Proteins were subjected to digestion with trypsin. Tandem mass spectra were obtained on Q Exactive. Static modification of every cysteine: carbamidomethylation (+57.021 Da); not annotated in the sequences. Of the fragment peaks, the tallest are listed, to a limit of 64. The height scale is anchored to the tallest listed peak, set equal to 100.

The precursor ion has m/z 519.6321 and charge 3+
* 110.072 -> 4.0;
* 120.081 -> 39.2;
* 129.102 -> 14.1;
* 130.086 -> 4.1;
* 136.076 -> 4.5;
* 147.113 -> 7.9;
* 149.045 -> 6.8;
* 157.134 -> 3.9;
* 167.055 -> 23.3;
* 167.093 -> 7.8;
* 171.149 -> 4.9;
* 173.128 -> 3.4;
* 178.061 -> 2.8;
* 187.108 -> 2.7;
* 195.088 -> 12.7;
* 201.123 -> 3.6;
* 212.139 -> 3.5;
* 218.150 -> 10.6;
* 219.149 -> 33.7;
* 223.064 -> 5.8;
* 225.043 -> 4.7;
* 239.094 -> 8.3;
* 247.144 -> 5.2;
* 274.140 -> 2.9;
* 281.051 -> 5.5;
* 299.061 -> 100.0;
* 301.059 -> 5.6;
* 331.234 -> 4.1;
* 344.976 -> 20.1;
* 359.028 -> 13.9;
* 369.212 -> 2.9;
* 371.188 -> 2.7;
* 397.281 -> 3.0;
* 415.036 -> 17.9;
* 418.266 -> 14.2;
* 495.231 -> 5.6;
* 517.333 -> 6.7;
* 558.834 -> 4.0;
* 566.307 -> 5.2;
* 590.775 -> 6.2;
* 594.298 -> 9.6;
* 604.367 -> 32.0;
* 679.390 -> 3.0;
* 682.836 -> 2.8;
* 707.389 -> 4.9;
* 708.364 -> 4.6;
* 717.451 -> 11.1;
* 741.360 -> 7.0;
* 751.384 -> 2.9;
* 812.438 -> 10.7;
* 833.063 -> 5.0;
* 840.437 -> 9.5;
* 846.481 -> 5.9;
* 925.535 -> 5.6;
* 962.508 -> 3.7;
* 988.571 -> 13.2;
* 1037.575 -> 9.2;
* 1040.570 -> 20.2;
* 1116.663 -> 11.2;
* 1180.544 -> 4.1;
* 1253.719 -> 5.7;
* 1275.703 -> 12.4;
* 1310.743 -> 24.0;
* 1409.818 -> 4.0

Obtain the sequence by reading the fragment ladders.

The precursor has m/z 519.6321 and charge 3+, which gives a neutral mass of 1555.874 Da.

y series from the C-terminal end, starting value H2O + H+ (19.018):
y1 147.113: +128.095 = K
y2 218.150: +71.037 = A
y3 331.234: +113.084 = L/I
y4 418.266: +87.032 = S
y5 517.333: +99.067 = V
y6 604.367: +87.034 = S
y7 717.451: +113.084 = L/I
y ion 988.571: +271.120 = a gap that could be D + R
y ion 1116.663: +128.092 = K
y ion 1253.719: +137.056 = H
y ion 1310.743: +57.024 = G
y ion 1409.818: +99.075 = V
Mass difference, last y ion to MH+: 147.06 = F

From a start of one proton (1.007), the b ions read from the N-terminal end:
b2 247.144: +246.137 = a gap that could be F + V
b ion 840.437: +593.293 = an unresolved gap

So far the sequence reads FVGHK<271.120>LSVSLAK, with masses in place of the unread parts. Each L may be isoleucine.

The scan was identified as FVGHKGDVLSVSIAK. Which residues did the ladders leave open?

271.120 = GDV (calculated 271.117)
Total: 1555.872 Da calculated, 1555.874 Da from the precursor.

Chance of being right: 99%
Assigned peaks: 110.072 -> Imm-H, 120.081 -> Imm-F, 129.102 -> y1-H2O, 130.086 -> y1-NH3, 147.113 -> y1, 167.093 -> GH-CO internal, 187.108 -> SV internal, 195.088 -> GH internal, 201.123 -> y2-NH3, 218.150 -> y2, 219.149 -> a2, 247.144 -> b2, 274.140 -> SVS internal, 331.234 -> y3, 371.188 -> b7++, 418.266 -> y4, 517.333 -> y5, 558.834 -> y11++, 604.367 -> y6, 717.451 -> y7, 812.438 -> a8, 840.437 -> b8, 988.571 -> y10, 1116.663 -> y11, 1253.719 -> y12, 1310.743 -> y13, 1409.818 -> y14